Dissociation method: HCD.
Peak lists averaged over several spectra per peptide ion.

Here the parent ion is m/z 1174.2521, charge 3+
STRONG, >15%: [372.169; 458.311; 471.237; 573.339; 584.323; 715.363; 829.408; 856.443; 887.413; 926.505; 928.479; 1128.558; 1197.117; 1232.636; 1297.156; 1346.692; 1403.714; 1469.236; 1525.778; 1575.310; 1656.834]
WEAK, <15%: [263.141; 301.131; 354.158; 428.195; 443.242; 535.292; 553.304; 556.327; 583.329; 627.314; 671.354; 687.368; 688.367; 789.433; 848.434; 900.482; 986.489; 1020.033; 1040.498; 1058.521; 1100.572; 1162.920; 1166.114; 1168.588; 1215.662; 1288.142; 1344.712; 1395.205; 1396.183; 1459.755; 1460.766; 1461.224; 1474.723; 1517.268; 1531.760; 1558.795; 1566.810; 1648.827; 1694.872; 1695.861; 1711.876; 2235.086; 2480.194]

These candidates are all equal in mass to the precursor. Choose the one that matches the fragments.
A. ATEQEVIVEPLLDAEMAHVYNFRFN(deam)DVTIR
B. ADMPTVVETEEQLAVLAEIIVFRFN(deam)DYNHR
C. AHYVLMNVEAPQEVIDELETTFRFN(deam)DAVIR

It is C, AHYVLMNVEAPQEVIDELETTFRFN(deam)DAVIR. The matched b and y ions number 4 for A, 0 for B and 24 for C.

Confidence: 0.99
Annotation: 263.141 internal-YV, 301.131 internal-HY, 354.158 b_3-18, 372.169 b_3, 443.242 a_4, 458.311 y_4, 471.237 b_4, 556.327 a_5, 573.339 y_5, 584.323 b_5, 687.368 a_6, 688.367 y_6, 715.363 b_6, 829.408 b_7, 856.443 y_14(2+), 900.482 a_8, 928.479 b_8, 1020.033 y_17(2+), 1040.498 b_9-17, 1100.572 a_10, 1128.558 b_10, 1168.588 parent-17(3+), 1197.117 y_20(2+), 1232.636 y_21(2+), 1288.142 y_22-18(2+), 1297.156 y_22(2+), 1346.692 y_23(2+), 1395.205 y_24-17(2+), 1403.714 y_24(2+), 1469.236 y_25(2+), 1474.723 b_25(2+), 1517.268 y_26-17(2+), 1525.778 y_26(2+), 1566.810 y_27-17(2+), 1575.310 y_27(2+), 1656.834 y_28(2+), 1694.872 b_15, 1695.861 b_15 13C, 1711.876 y_14